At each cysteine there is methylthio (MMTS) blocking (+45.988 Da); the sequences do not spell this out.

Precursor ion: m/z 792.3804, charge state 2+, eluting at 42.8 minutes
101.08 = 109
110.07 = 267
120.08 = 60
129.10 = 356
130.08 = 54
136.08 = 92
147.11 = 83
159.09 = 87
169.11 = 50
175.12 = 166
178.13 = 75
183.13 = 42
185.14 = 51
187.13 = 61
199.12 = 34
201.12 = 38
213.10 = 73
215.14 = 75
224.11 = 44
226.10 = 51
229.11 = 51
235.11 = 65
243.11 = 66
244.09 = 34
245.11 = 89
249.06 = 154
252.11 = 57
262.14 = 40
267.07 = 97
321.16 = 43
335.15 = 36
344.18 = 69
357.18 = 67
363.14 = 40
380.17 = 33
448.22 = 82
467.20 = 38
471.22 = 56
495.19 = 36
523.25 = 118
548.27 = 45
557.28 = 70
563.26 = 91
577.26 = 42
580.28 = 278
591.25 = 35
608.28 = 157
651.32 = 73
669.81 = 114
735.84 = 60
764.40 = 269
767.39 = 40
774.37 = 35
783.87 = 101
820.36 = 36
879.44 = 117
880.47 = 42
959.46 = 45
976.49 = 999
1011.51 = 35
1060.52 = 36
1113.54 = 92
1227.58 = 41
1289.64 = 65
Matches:
1. IDQNHPDLQGGSFR [99%]
Modifications: none
Elemental formula: C67H102N22O23
Calculated mass: 1582.7488 Da
Intensity explained: 53%
Cleavages seen: 7 of 13
Measured neutral mass: 1582.746 Da
Marked peaks: 110.07 Imm-H, 120.08 Imm-F, 175.12 y(1), 201.12 a(2), 224.11 internal NH-CO, 252.11 internal NH, 357.18 b(3), 380.17 internal QNH, 471.22 b(4), 495.19 internal DQNH, 548.27 y(10)-H2O^2, 557.28 y(10)^2, 580.28 a(5), 591.25 b(5)-NH3, 608.28 b(5), 651.32 y(6), 669.81 y(12)-NH3^2, 735.84 y(13)^2, 764.40 y(7), 783.87 prec-NH3^2, 820.36 b(7), 959.46 y(9)-NH3, 976.49 y(9), 1113.54 y(10), 1227.58 y(11)

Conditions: The sample material stems from Solanum tuberosum. Recorded for this sample: material: tuber tissue. For digestion, trypsin was used. Spectra were acquired on Q Exactive.